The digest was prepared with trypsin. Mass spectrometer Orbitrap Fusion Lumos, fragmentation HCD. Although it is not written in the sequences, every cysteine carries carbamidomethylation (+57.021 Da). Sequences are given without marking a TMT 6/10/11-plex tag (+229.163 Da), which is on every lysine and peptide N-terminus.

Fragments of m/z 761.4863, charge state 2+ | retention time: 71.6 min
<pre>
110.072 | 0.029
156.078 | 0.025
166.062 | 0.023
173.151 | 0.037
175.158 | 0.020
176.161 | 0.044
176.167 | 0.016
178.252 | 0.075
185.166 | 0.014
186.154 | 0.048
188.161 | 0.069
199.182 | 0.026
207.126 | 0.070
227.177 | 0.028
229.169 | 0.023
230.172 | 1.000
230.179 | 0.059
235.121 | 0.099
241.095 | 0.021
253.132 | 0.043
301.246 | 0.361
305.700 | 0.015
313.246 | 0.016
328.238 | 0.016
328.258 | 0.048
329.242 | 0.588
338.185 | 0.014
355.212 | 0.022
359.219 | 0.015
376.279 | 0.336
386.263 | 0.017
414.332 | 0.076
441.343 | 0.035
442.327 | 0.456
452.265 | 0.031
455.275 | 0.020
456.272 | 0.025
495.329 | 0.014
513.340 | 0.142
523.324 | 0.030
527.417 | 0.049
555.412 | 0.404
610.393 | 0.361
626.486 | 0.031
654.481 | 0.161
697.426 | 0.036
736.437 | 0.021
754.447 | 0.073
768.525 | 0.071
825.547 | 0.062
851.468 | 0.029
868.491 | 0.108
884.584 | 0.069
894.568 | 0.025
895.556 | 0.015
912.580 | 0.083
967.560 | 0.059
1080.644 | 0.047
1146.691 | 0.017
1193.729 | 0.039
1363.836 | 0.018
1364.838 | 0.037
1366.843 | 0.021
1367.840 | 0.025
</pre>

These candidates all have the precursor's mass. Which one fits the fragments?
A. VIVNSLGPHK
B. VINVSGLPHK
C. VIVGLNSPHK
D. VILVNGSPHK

VILVNGSPHK, listed as D. The b and y ion matches total 9 for A, 9 for B, 11 for C and 17 for D.

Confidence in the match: high
Matched peaks: [(376.279, "y1"), (513.340, "y2"), (610.393, "y3"), (697.426, "y4"), (754.447, "y5"), (868.491, "y6"), (967.560, "y7"), (1080.644, "y8"), (1193.729, "y9"), (329.242, "b1"), (442.327, "b2"), (555.412, "b3"), (654.481, "b4"), (768.525, "b5"), (825.547, "b6"), (912.580, "b7"), (1146.691, "b9"), (495.329, "y2-H2O"), (736.437, "y5-H2O"), (851.468, "y6-NH3"), (894.568, "b7-H2O"), (895.556, "b7-NH3"), (301.246, "a1"), (414.332, "a2"), (527.417, "a3"), (626.486, "a4"), (884.584, "a7"), (199.182, "int. IL-CO"), (207.126, "int. PH-CO"), (227.177, "int. IL"), (235.121, "int. PH"), (110.072, "imm. H"), (230.172, "intact tag")]